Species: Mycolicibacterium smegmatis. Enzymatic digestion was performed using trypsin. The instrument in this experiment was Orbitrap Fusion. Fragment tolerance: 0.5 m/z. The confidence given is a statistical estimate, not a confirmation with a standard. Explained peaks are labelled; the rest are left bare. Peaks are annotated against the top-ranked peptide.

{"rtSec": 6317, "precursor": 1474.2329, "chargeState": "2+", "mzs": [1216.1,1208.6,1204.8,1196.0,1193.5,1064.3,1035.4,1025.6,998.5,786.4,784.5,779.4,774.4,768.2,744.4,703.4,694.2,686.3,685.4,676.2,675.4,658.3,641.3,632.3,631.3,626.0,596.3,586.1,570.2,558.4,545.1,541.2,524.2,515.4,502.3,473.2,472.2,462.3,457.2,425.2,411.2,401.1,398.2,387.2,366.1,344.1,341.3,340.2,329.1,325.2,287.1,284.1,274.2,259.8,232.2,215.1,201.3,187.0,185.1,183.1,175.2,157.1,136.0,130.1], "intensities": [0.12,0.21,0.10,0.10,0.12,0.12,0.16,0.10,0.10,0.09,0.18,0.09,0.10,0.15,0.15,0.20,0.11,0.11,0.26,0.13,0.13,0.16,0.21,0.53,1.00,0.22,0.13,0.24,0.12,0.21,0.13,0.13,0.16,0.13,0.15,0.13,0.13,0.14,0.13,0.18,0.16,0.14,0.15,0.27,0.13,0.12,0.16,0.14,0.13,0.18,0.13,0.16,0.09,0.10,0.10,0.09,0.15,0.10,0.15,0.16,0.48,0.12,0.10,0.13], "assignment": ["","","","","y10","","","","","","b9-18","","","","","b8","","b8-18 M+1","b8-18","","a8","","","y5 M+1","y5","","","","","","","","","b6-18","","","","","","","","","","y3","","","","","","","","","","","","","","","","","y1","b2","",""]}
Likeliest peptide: VGAFGTGLVTAVSNPAAQIDFANDPFPDR, fairly confident, 90%
PTMs: none | Formula: C132H199N35O42 | Calculated mass: 2946.4512 Da | Intensity explained: 33% | Cleavages seen: 6 of 28 | Order not fixed by the main ion series: V1-G2, A3-L8, V9-I19, D20-D24, P25-F26, P27-D28